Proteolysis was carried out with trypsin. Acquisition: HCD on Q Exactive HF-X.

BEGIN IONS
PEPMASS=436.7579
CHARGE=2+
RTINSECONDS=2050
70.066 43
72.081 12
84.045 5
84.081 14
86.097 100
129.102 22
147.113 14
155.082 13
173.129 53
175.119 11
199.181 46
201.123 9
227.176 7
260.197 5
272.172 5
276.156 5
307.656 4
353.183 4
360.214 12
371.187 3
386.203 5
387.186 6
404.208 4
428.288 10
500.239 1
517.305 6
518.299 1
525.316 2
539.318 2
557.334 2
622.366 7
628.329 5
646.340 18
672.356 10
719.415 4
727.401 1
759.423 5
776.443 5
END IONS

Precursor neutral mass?
Mass (neutral) 871.501 Da, computed as (m/z − 1.00728) × 2.

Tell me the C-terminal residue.
It is lysine (K).

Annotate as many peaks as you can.
84.045 E-H2O immonium; 84.081 K-NH3 immonium; 86.097 L/I immonium; 129.102 y1-H2O; 147.113 y1; 199.181 a2; 227.176 b2; 276.156 y2; 386.203 y3-H2O; 387.186 y3-NH3; 500.239 internal EIQE; 517.305 y4; 628.329 y5-H2O; 646.340 y5; 759.423 y6

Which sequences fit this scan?
#1 LIEIQEK 0.98

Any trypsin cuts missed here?
No missed sites.

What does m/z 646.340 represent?
The ion y5 gives the peak at m/z 646.340; it corresponds to the last 5 residues (EIQEK), charge 1+.

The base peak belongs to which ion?
At m/z 86.097: L/I immonium, corresponding to the immonium ion of leucine or isoleucine.

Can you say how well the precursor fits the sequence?
Error in ppm: -0.3 (calculated m/z 436.7580).